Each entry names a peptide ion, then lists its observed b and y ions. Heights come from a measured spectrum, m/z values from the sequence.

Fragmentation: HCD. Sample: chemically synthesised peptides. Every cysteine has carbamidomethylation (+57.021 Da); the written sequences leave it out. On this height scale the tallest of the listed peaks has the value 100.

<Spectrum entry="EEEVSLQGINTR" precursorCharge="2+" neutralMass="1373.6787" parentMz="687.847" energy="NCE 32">
<mz_values>175.119 259.092 388.135 390.210 487.203 560.315 623.325 688.374 801.458 888.490 987.558</mz_values>
<intensity_values>13.8 8.0 8.9 6.7 1.9 15.9 2.5 100.0 12.0 36.2 11.8</intensity_values>
<assignment>"y1" "b2" "b3" "y3" "b4" "y5" "y11++" "y6" "y7" "y8" "y9"</assignment>
</Spectrum>

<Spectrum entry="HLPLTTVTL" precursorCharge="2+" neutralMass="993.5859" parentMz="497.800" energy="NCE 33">
<mz_values>132.102 233.150 251.150 348.203 432.253 461.287 562.335 663.382 744.450 762.451 863.499</mz_values>
<intensity_values>34.6 100.0 69.4 2.0 5.4 13.8 9.1 30.5 21.2 17.6 3.3</intensity_values>
<assignment>"y1" "y2" "b2" "b3" "b8++" "b4" "b5" "b6" "y7" "b7" "b8"</assignment>
</Spectrum>

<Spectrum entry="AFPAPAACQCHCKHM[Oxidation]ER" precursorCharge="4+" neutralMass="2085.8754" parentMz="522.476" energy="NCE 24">
<mz_values>219.113 316.166 511.537 535.216 546.236 567.567 591.246 623.597 766.802 802.321 818.850 850.847 886.366</mz_values>
<intensity_values>13.6 0.6 1.9 0.9 4.2 100.0 10.8 96.7 3.9 2.4 1.2 28.6 1.8</intensity_values>
<assignment>"b2" "b3" "y11+++" "y12+++" "b14+++" "y13+++" "y14+++" "y15+++" "y11++" "y12++" "b14++" "y13++" "y14++"</assignment>
</Spectrum>

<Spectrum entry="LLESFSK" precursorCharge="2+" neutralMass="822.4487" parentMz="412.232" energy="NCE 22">
<mz_values>147.113 227.175 234.145 299.148 355.690 356.218 381.213 443.250 468.245 597.288 710.372</mz_values>
<intensity_values>1.4 23.1 3.3 0.1 2.8 1.2 2.1 0.3 11.0 100.0 37.5</intensity_values>
<assignment>"y1" "b2" "y2" "y5++" "y6++" "b3" "y3" "b4" "y4" "y5" "y6"</assignment>
</Spectrum>

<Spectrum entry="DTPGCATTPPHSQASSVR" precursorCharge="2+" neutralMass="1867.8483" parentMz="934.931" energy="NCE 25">
<mz_values>175.119 533.275 602.224 647.347 734.379 749.857 804.319 826.894 877.418 968.491 1065.544 1135.484 1166.591 1267.639 1338.676</mz_values>
<intensity_values>1.4 2.4 1.7 1.6 4.8 2.5 9.8 100.0 31.2 2.5 58.3 2.5 7.9 6.9 6.2</intensity_values>
<assignment>"y1" "y10++" "b6" "y6" "y7" "y14++" "b8" "y16++" "y17++" "y9" "y10" "b11" "y11" "y12" "y13"</assignment>
</Spectrum>

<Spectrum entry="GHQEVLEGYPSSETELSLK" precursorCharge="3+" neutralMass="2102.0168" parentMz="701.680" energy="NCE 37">
<mz_values>147.113 195.088 260.197 323.146 332.674 347.229 452.189 460.313 545.785 551.257 589.356 664.341 690.403 793.384 819.446 850.405 906.478 993.510 1013.469 1090.563</mz_values>
<intensity_values>29.2 49.1 17.8 43.2 4.7 47.5 78.2 40.1 42.9 100.0 19.3 49.2 34.1 16.5 13.6 76.4 59.0 88.8 21.8 89.4</intensity_values>
<assignment>"y1" "b2" "y2" "b3" "b6++" "y3" "b4" "y4" "y10++" "b5" "y5" "b6" "y6" "b7" "y7" "b8" "y8" "y9" "b9" "y10"</assignment>
</Spectrum>